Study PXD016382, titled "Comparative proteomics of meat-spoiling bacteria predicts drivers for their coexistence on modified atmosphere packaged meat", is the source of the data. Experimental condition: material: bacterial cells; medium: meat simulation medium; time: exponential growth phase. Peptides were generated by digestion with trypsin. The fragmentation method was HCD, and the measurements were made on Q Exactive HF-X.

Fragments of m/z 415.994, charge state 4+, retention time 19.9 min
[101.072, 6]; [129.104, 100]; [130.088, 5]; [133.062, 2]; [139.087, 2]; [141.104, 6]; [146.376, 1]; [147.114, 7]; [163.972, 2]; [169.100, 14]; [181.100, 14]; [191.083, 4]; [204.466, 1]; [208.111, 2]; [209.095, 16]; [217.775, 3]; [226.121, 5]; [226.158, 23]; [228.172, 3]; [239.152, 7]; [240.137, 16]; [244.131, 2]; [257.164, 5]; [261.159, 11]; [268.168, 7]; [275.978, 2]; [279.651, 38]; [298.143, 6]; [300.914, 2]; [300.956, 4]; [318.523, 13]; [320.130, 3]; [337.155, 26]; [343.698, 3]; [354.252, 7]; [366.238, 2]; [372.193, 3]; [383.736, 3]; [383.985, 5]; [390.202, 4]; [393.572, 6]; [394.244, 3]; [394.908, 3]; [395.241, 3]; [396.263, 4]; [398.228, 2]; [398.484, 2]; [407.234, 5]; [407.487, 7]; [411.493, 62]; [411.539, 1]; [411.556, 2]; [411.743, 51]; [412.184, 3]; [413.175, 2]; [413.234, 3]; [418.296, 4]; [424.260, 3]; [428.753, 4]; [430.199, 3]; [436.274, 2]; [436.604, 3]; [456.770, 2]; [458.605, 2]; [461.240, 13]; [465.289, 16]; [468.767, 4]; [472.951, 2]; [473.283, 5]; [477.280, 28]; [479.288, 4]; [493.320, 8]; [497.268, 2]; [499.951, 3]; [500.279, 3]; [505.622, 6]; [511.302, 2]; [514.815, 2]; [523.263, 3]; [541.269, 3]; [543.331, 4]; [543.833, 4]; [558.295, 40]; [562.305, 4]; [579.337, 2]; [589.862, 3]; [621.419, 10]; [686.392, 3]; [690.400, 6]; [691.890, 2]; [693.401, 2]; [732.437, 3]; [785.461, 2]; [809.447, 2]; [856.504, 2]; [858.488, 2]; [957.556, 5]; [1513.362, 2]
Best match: EPQKPKPAVKPAENK (almost certain)
PTMs: none; Molecular formula: C74H125N21O22; Matched intensity: 78%; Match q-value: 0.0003; Measured neutral mass: 1659.947 Da; Residues whose order the peaks leave open: P2-Q3, P5-K6
Fragment annotation:
ion	m/z
Q immonium	101.072
y(1)-18	129.104
y(1)-17	130.088
int. PA-28	141.104
y(1)	147.114
int. PA	169.100
b(2)-18	209.095
int. PQ	226.121
int. KP	226.158
int. VK	228.172
y(2)-17	244.131
int. QK	257.164
y(2)	261.159
int. PAV	268.168
y(5)^2	279.651
int. PAE	298.143
y(9)^3	318.523
b(3)-18	337.155
y(6)^2	343.698
int. KPK	354.252
y(3)-18	372.193
y(14)^4	383.736
y(14)^4+i	383.985
y(3)	390.202
y(11)^3	393.572
int. KPAV	396.263
p-18^4	411.493
p-17^4	411.743
y(8)^2	428.753
y(12)^3	436.274
y(4)	461.240
y(9)-17^2	468.767
y(9)^2	477.280
b(9)-18^2	479.288
int. PKPAV	493.320
b(14)^3	505.622
y(5)-17	541.269
b(10)-18^2	543.331
b(10)-18^2+i	543.833
y(5)	558.295
b(5)-18	562.305
y(11)^2	589.862
int. PKPAVK	621.419
y(6)	686.392
b(6)-18	690.400
y(7)	785.461
y(8)	856.504
b(8)-18	858.488
b(9)-18	957.556